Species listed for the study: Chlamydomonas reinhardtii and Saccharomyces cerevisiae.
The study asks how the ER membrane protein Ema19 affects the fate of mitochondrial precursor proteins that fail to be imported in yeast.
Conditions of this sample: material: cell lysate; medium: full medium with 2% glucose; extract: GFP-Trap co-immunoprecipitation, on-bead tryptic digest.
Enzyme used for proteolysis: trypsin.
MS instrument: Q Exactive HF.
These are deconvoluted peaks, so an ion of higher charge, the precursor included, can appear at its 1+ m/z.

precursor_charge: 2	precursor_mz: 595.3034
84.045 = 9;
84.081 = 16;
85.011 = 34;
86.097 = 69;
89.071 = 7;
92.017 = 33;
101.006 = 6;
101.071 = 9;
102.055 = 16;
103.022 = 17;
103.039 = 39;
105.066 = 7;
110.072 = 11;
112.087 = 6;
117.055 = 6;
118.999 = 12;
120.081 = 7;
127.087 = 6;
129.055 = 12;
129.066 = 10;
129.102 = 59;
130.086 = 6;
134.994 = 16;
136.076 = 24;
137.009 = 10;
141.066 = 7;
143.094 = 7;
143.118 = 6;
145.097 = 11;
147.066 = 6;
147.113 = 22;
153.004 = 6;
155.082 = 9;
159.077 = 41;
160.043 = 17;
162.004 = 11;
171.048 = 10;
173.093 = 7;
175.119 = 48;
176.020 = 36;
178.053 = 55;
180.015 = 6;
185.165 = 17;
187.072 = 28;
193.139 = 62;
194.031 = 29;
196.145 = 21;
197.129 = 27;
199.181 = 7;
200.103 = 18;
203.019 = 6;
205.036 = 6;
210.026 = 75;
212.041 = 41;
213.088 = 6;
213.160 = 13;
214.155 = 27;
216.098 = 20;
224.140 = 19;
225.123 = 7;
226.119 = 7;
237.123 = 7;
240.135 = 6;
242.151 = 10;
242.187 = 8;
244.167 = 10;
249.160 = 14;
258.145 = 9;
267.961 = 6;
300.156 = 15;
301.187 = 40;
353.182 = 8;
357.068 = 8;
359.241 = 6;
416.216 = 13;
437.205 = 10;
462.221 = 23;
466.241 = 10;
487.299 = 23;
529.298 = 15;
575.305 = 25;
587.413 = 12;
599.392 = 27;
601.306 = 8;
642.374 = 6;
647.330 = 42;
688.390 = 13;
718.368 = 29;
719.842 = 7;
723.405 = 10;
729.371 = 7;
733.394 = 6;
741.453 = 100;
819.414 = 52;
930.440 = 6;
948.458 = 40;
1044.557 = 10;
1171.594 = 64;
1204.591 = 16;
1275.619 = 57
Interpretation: QLETAC(cam)GAAIR
Conf.: high
Next best: -
Modified residues: carbamidomethylation on C6 | Elemental formula: C48H84N16O17S | Theoretical neutral mass: 1188.5921 Da | Precursor error: +0.1 ppm | Share of listed intensity explained: 23% | Bond coverage: 7 of 10 | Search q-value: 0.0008 | From protein: UTP--glucose-1-phosphate uridylyltransferase (UGP1, P32861) | Species: Saccharomyces cerevisiae | Observed mass: 1188.592 Da | Peptide ends: one end was not made by the enzyme
Fragment matches: 86.097 immonium L/I, 819.414 y8, 175.119 y1, 647.330 y6, 948.458 y9, 718.368 y7, 214.155 a2, 487.299 y5, 224.140 b2-H2O, 200.103 internal GAA, 102.055 immonium E, 242.151 b2, 101.071 a1, 84.045 immonium E-H2O, 353.182 b3-H2O, 225.123 b2-NH3, 359.241 y3, 112.087 immonium R-NH3, 930.440 y9-H2O